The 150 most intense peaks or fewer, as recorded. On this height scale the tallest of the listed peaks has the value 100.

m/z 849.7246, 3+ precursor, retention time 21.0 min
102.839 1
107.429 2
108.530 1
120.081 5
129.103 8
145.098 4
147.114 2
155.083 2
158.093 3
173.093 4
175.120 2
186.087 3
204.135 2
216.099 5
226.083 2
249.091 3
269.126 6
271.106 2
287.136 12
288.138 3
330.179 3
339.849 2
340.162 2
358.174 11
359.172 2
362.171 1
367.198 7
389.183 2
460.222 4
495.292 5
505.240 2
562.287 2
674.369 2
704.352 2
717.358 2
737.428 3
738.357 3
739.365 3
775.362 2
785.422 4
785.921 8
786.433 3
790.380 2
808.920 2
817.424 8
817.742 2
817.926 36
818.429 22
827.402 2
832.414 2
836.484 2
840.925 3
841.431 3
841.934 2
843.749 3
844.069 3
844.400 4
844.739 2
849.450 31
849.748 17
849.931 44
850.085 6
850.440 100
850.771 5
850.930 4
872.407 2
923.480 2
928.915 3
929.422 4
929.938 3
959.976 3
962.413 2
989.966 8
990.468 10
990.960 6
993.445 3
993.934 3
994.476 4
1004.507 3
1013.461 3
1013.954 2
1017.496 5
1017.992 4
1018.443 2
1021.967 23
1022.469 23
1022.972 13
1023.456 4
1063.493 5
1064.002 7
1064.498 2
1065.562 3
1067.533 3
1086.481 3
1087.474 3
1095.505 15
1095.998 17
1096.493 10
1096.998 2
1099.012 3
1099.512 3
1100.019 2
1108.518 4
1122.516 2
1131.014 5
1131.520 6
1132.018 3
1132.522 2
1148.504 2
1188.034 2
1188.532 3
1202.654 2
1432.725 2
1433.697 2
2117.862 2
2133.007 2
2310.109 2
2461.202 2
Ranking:
- ATNAFGENYM(ox)ETHNDVLEKYGK (99%)
Formula: C110H163N29O39S; Calculated monoisotopic mass: 2546.1384 Da; Error: +5.3 ppm; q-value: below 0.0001; Order not fixed by the main ion series: A1-T2, N8-Y9, E11-H13, N14-D15
Peaks accounted for:
ion	m/z
y17^2 isotope	1022.469
y17^2	1021.967
y18^2 isotope	1095.998
y18^2	1095.505
y17^2 2nd isotope	1022.972
b3	287.136
b4	358.174
y17-CH4SO^2 isotope	990.468
y18^2 2nd isotope	1096.493
y17-CH4SO^2	989.966
y1-H2O	129.103
y3	367.198
y18-CH4SO^2 isotope	1064.002
y19^2 isotope	1131.520
b3-H2O	269.126
y19^2	1131.014
imm(F)	120.081
y18-CH4SO^2	1063.493
y4	495.292
y15^2 isotope	929.422
b2	173.093
a2	145.098
y15^2	928.915
a4	330.179
y17-NH3^2	1013.461
y6	737.428
y20^2 isotope	1188.532
y19-CH4SO^2 isotope	1099.512
y9	1065.562
y18-H2O^2	1086.481
y16^2	993.445
y19^2 2nd isotope	1132.018
b3 isotope	288.138
y19-CH4SO^2	1099.012
y20^2	1188.034
y19^2 3rd isotope	1132.522
y7	836.484
y18^2 3rd isotope	1096.998
b2-H2O	155.083
y19-NH3^2	1122.516
y19-CH4SO^2 2nd isotope	1100.019
y17-NH3^2 isotope	1013.954
y13^2	790.380
b5	505.240
y12	1432.725
y2	204.135
y18-CH4SO^2 2nd isotope	1064.498
b18-NH3^2	1018.443
b4-H2O	340.162
b17^2	962.413
y1	147.114

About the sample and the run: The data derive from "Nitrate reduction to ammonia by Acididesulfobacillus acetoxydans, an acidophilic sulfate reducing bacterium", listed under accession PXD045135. Sample species: Acididesulfobacillus acetoxydans. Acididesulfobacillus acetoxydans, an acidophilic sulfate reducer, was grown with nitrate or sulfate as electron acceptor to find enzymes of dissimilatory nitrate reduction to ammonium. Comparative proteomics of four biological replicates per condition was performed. Proteins were subjected to digestion with trypsin. Precursors were fragmented using HCD; instrument: Orbitrap Exploris 480.